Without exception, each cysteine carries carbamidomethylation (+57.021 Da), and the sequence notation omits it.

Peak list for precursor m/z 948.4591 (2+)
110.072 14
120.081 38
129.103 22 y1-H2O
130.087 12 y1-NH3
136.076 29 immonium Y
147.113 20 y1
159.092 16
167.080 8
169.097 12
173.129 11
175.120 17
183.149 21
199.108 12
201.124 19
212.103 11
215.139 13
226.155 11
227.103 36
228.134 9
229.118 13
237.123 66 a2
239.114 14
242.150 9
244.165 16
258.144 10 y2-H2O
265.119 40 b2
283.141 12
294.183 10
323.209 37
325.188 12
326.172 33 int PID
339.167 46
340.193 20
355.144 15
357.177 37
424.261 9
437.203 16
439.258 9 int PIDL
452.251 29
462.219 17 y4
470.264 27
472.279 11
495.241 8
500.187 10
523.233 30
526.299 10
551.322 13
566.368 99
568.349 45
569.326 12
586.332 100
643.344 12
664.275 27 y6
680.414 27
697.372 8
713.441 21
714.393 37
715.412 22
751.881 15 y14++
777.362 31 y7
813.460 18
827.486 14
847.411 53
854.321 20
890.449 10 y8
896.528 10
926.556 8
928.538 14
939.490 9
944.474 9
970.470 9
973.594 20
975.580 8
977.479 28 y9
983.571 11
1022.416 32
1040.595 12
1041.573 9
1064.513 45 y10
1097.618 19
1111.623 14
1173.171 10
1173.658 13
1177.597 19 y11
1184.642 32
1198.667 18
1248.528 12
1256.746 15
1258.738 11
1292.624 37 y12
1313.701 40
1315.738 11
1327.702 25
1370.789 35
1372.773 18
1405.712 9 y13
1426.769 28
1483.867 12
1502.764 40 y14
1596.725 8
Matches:
1) TYEPIDLSSILSDGEEK (0.99)
Molecular formula: C82H130N18O33
Intensity explained: 24%
Backbone bonds with an ion: 12 of 16
From protein: Protein SCP160 (SCP160, P06105)
Protein's organism: Saccharomyces cerevisiae
Precursor neutral mass: 1894.904 Da
Peptide ends: one end was not made by the enzyme
Residues whose order the peaks leave open: T1-Y2, S12-D13, G14-E16

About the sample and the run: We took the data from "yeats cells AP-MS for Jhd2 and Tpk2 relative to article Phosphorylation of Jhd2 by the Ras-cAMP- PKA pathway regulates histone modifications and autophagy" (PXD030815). This sample is of Saccharomyces cerevisiae origin. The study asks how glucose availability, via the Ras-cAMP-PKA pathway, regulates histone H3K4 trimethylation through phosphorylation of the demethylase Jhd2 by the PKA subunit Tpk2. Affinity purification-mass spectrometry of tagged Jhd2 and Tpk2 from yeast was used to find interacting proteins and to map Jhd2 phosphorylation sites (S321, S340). Yeast grown in YPD to OD600 1.0; bead-beater lysis; anti-FLAG or IgG bead pull-down of tagged bait; on-bead reduction, alkylation, trypsin digestion; C18 desalting; nanoLC (PepMap C18, 70 min gradient) on Q Exactive HF, DDA; Proteome Discoverer search with phosphosites. Sample conditions: material: affinity-purified protein complexes from cell lysate; medium: YPD rich medium; time: grown to OD600 1.0; extract: anti-FLAG or IgG bead affinity purification, on-bead trypsin digest. The protease here was trypsin. Mass spectrometer: Q Exactive HF. Fragmentation method: HCD.